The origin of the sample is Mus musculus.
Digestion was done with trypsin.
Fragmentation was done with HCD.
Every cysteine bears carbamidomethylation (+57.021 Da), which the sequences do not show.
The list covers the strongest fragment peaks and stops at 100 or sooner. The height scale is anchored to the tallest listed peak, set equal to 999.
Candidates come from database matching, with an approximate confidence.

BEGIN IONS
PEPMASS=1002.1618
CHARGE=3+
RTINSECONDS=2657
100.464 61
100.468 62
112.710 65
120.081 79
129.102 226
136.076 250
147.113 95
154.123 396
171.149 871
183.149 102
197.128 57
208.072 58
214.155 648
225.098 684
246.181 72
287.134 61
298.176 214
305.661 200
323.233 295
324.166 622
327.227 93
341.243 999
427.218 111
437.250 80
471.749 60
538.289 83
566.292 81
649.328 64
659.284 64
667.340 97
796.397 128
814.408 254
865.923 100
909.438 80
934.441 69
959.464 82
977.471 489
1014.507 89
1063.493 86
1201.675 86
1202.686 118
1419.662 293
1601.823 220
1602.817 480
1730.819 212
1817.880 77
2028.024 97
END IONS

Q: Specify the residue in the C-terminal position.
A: K, that is, lysine.

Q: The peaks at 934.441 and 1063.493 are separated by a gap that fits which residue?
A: Delta = 129.052; match: glutamate (E) (residue mass 129.043).

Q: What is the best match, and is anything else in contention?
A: SHVLETFYPISPTIDLQECHVYEVK
Certainty: 0.99

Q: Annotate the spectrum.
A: 120.081 imm. F, 129.102 y1-H2O, 136.076 imm. Y, 147.113 y1, 225.098 b2, 246.181 y2, 298.176 internal PIS, 324.166 b3, 427.218 internal PTID, 437.250 b4, 538.289 y4, 566.292 b5, 649.328 b6-H2O, 667.340 b6, 796.397 b7-H2O, 814.408 b7, 865.923 y14^2, 909.438 y15^2, 934.441 y7, 959.464 b8-H2O, 977.471 b8, 1014.507 y17^2, 1063.493 y8, 1419.662 y11, 1817.880 y15, 2028.024 y17

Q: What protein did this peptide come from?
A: Large ribosomal subunit protein mL37 (Mrpl37, Q921S7), residues 250 to 274.

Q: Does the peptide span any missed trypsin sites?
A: None were missed.

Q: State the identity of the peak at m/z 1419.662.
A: m/z 1419.662 = y11; the last 11 residues (DLQECHVYEVK), charge 1+.

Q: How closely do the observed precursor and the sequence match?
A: The error is -1.7 ppm, given a calculated m/z of 1002.1635.